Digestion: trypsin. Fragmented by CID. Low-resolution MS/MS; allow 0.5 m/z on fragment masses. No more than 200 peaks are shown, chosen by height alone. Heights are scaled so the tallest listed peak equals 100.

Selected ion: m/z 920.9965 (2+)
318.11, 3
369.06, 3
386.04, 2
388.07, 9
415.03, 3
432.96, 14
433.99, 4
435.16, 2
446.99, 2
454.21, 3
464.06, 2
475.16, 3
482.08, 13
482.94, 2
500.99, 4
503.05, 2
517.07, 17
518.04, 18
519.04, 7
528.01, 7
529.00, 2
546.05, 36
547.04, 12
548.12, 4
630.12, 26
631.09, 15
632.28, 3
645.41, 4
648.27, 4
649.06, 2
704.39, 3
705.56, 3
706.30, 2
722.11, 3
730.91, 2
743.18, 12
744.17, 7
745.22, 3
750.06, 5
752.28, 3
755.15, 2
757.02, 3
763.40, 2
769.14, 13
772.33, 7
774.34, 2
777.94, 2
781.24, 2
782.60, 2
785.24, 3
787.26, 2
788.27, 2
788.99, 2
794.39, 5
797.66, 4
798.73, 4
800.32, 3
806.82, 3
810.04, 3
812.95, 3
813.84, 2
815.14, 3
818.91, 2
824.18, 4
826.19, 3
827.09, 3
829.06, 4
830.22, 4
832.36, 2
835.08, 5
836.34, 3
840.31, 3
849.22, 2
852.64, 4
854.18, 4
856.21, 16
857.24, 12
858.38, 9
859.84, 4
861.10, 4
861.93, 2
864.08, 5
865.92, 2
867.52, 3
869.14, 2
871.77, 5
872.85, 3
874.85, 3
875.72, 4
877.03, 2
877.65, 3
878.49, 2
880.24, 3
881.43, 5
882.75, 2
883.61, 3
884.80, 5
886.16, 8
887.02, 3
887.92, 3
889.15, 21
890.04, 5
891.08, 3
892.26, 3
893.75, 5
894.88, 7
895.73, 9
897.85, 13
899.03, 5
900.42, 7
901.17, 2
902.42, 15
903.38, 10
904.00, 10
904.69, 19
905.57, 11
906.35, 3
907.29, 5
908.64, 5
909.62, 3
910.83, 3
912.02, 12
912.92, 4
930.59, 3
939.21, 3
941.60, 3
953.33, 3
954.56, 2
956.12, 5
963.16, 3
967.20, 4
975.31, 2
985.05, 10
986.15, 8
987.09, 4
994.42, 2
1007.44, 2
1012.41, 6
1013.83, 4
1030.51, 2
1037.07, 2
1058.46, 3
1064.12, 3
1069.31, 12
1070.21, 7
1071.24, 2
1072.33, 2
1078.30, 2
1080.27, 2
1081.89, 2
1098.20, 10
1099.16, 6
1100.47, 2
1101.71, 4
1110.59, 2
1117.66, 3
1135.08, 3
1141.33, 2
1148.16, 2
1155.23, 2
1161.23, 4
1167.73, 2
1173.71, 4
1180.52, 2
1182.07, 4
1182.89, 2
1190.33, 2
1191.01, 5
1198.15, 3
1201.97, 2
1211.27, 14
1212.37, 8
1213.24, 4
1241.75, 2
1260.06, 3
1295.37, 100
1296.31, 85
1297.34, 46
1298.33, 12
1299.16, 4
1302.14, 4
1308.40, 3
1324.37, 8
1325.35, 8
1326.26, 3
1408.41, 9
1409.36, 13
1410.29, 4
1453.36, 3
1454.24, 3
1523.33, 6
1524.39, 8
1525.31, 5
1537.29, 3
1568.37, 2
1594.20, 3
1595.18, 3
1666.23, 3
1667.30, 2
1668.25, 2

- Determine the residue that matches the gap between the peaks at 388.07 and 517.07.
  The spacing comes out at 129.00. That corresponds to glutamate (E), residue mass 129.04.

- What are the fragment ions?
  388.07 -> y3 +NVR, 517.07 -> y4 +E, 630.12 -> y5 +L, 743.18 -> y6 +L, 856.21 -> y7 +L, 1012.41 -> y9 +GV, 1069.31 -> y10 +G, 1295.37 -> y12 +PE, 432.96 -> b4, 546.05 -> b5 +L, 829.06 -> b8 +PEG, 886.16 -> b9 +G, 1098.20 -> b11 +VL, 1211.27 -> b12 +L, 1324.37 -> b13 +L, 994.42 -> y9-H2O, 415.03 -> b4-H2O, 528.01 -> b5-H2O, 967.20 -> b10-H2O, 1080.27 -> b11-H2O, 518.04 -> a5, 912.02 -> precursor-H2O 2+, 433.99 -> b4 isotope, 547.04 -> b5 isotope, 887.02 -> b9 isotope, 1070.21 -> y10 isotope, 1099.16 -> b11 isotope, 1212.37 -> b12 isotope, 1296.31 -> y12 isotope, 1325.35 -> b13 isotope

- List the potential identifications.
  M(ox)VADLPEGGVLLLENVR
Probability correct: 0.99

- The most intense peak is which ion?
  Ion: y12. m/z: 1295.37. Corresponds to the last 12 residues (PEGGVLLLENVR), charge 1+.

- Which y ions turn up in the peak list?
  y3, y4, y5, y6, y7, y9, y10 and y12.

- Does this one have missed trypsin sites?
  It has none.